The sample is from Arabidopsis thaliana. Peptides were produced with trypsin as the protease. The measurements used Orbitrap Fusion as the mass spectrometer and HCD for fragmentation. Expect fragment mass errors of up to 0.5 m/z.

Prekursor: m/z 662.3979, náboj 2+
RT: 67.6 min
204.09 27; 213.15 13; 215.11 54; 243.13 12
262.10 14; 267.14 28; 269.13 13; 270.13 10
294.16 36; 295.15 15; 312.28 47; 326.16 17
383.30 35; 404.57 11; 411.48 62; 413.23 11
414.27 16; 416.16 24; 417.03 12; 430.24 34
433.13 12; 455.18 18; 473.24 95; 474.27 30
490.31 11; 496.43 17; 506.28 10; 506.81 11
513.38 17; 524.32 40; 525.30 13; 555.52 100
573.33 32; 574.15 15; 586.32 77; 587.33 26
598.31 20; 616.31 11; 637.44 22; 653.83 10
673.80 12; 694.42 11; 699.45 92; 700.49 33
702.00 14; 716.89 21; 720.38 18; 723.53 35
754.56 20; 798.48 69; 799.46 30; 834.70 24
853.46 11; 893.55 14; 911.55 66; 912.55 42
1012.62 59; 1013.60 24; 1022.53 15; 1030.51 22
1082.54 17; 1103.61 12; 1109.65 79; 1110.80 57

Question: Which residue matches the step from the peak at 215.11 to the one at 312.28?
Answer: That is a gap of 97.17, so it matches proline (P) (residue mass 97.05).

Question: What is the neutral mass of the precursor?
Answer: Taking the proton mass 1.00728 off the m/z and then multiplying by 2 gives 1322.781 Da.

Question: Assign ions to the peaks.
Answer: 204.09 is y2 | 215.11 is b2 | 294.16 is b3-18 or y6^2+ | 312.28 is b3 | 413.23 is b4 | 416.16 is y4 | 455.18 is y5-18 | 473.24 is y5 | 474.27 is y5 M+1 | 506.81 is y10^2+ | 555.52 is y11^2+ | 586.32 is y6 | 587.33 is y6 M+1 | 699.45 is y7 | 700.49 is y7 M+1 | 720.38 is b7-18 | 798.48 is y8 | 799.46 is y8 M+1 | 893.55 is y9-18 | 911.55 is y9 | 912.55 is y9 M+1 | 1012.62 is y10 | 1013.60 is y10 M+1 | 1109.65 is y11 | 1110.80 is y11 M+1

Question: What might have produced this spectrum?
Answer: TLPTLVILGPDGK
Match confidence: high

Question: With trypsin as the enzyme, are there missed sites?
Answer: None were missed.

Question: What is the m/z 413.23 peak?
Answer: The peak at m/z 413.23 is the ion b4, which here means the first 4 residues (TLPT), charge 1+.

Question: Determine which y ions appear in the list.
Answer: y2, y4, y5, y6, y7, y8, y9, y10 and y11.